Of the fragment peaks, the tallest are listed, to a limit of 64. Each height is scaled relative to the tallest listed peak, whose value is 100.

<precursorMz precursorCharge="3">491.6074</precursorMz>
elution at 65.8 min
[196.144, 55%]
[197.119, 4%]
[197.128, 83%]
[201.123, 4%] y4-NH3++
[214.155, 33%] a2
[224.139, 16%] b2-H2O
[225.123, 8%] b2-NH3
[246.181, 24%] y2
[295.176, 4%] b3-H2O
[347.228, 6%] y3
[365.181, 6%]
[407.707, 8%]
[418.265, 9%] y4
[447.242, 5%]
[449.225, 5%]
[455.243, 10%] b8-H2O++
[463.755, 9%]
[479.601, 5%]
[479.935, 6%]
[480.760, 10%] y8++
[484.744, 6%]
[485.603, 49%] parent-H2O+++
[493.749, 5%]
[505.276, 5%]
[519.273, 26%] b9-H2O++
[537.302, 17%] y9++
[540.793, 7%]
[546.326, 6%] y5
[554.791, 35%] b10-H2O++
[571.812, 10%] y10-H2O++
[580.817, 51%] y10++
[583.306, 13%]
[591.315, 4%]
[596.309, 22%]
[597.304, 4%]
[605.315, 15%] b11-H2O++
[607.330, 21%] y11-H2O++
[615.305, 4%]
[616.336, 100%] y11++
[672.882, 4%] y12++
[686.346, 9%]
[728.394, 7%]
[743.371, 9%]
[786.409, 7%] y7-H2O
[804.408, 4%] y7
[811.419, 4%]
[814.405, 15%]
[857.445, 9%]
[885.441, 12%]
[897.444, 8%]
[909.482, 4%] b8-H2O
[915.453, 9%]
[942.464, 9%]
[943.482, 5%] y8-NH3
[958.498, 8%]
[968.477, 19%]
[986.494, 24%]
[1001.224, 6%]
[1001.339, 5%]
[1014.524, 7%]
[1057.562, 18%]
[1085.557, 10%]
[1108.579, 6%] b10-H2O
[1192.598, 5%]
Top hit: QIASLREEQATVK, probability 0.99
Molecular formula: C62H109N19O22; Precursor mass error: +0.6 ppm; Intensity explained: 52%; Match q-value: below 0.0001; Precursor neutral mass: 1471.800 Da

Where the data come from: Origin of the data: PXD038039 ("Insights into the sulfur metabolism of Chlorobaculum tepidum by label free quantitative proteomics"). This one is from Chlorobaculum tepidum TLS. Sample conditions: material: whole cell lysate; time: 20 hours post incubation. Proteins were cut into peptides with trypsin. Method used for fragmentation: HCD.